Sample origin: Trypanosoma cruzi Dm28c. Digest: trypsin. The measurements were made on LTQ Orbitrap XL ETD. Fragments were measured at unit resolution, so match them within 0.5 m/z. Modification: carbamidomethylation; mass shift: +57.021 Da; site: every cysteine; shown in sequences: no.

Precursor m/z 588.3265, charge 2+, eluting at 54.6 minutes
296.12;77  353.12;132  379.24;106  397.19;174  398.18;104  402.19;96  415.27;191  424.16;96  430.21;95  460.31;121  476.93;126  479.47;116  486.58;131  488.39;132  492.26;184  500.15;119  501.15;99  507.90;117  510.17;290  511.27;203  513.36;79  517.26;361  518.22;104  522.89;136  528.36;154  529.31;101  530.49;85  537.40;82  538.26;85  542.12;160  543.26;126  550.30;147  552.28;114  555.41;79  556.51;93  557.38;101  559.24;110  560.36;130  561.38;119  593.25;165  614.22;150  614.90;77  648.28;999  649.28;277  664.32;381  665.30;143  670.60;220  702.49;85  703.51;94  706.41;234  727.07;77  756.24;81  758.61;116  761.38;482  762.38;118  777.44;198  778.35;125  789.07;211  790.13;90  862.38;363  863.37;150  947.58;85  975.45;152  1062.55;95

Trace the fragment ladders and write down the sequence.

Precursor: m/z 588.3265; charge: 2+; neutral mass: 1174.638 Da.

Series: y; read from: C-terminus; start: water plus a proton (19.018):
y? 402.19: +383.17 = a stretch that the mass alone does not identify
y? 517.26: +115.07 = D
y? 648.28: +131.02 = M
y? 761.38: +113.10 = L/I
y? 862.38: +101.00 = T
y? 975.45: +113.07 = L/I
y? 1062.55: +87.10 = S
Difference between MH+ and the last y ion: 113.10 = L/I

Starting from a proton (1.007), the b series reads from the N-terminus:
b? 415.27: +414.26 = a stretch that the mass alone does not identify
b? 528.36: +113.09 = L/I

The steps fix LSLTLMD{383.17}, where a mass stands for residues that they leave open. Any L could be I.

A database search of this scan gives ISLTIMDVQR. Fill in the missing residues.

VQR accounts for the 383.17 gap (calc. 383.228).
The whole peptide comes to 1174.638 Da, against 1174.638 measured.

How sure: very strong, 99%
Annotation: 296.12 b3-H2O, 397.19 b4-H2O, 402.19 y3, 415.27 b4, 488.39 y8^2+, 517.26 y4, 518.22 y4 M+1, 528.36 b5, 648.28 y5, 649.28 y5 M+1, 761.38 y6, 762.38 y6 M+1, 862.38 y7, 863.37 y7 M+1, 975.45 y8, 1062.55 y9